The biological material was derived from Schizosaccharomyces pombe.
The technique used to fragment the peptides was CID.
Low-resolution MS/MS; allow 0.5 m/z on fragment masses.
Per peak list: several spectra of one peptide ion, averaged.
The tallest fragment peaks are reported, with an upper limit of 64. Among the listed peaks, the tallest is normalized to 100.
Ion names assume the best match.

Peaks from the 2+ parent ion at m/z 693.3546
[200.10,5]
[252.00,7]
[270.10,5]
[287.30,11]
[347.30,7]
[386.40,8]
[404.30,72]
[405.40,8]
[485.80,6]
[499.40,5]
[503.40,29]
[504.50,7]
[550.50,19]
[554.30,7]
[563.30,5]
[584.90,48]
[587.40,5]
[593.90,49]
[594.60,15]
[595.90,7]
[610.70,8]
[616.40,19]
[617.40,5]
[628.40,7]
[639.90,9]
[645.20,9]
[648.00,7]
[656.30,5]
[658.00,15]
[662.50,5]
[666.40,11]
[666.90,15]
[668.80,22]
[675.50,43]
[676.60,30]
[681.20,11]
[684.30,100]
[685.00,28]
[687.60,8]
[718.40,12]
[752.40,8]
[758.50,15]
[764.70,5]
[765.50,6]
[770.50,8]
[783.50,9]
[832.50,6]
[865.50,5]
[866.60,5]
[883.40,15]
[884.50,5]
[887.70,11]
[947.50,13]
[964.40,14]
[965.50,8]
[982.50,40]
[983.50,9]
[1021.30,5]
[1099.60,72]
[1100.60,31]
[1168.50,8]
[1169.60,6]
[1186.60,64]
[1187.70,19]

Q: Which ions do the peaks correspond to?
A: 347.30 [y3 +TAR], 404.30 [y4 +G], 503.40 [y5 +V], 616.40 [y6 +L], 687.60 [y7 +A], 758.50 [y8 +A], 887.70 [y9 +E], 1099.60 [y11 +PD], 550.50 [y11(2+)], 1186.60 [y12 +S], 593.90 [y12(2+)], 658.00 [y13(2+) +Q], 200.10 [b2 +AQ], 287.30 [b3 +S], 628.40 [b6 +PDE], 770.50 [b8 +AA], 883.40 [b9 +L], 982.50 [b10 +V], 584.90 [y12-18(2+)], 270.10 [b3-17], 752.40 [b8-18], 865.50 [b9-18], 964.40 [b10-18], 684.30 [p-18(2+)], 405.40 [y4 isotope], 504.50 [y5 isotope], 617.40 [y6 isotope], 884.50 [b9 isotope], 983.50 [b10 isotope], 1100.60 [y11 isotope], 1187.70 [y12 isotope]

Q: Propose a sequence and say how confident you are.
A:
  AQSPDEAALVGTAR (99%)

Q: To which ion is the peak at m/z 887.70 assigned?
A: m/z 887.70 is identified as y9, representing the last 9 residues (EAALVGTAR), charge 1+.

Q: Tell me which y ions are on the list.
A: y3, y4, y5, y6, y7, y8, y9, y11, y12 and y13.

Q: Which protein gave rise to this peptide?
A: Phospholipid-transporting ATPase dnf2 (dnf2, Q09891), residues 695 to 708.